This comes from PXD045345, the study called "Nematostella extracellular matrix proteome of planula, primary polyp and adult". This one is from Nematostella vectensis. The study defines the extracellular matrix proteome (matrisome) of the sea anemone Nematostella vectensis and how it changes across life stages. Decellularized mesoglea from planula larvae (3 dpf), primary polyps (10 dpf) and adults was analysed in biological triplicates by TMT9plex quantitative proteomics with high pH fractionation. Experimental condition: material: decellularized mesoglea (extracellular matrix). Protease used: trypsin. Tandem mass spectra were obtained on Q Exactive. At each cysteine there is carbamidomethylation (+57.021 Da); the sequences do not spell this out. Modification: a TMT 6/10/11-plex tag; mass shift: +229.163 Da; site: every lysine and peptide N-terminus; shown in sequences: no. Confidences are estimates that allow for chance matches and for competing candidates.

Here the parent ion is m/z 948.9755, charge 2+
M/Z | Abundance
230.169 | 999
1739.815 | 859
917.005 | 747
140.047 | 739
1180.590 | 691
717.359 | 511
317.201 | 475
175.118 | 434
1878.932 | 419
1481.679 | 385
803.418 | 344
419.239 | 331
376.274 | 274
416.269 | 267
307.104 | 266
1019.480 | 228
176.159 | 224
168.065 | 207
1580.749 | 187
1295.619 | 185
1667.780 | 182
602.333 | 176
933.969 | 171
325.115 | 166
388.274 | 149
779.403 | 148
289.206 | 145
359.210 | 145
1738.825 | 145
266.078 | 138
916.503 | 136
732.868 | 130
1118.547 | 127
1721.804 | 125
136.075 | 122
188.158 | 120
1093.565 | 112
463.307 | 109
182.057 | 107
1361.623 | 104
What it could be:
1) SVGEDSSQVSSSVPFR (confidence 99%)
Elemental formula: C77[13C]4H130N21[15N]O30
Error: -3.3 ppm
Explained intensity: 49%
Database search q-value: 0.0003
From protein: Liprin-alpha CC2 domain-containing protein (NEMVEDRAFT_v1g197109, A7RH89)
Observed mass: 1895.936 Da
Stretches of unproven order: G3-E4, S7-Q8, S10-V13, P14-F15
Identified fragments:
y1 175.118
intact tag 230.169
a1 289.206
b1 317.201
a2 388.274
b2 416.269
y3 419.239
b4 602.333
b5 717.359
y7 779.403
b8 1019.480
y10 1093.565
b9 1118.547
y11 1180.590
y12 1295.619
b12-H2O 1361.623
y14 1481.679
y15 1580.749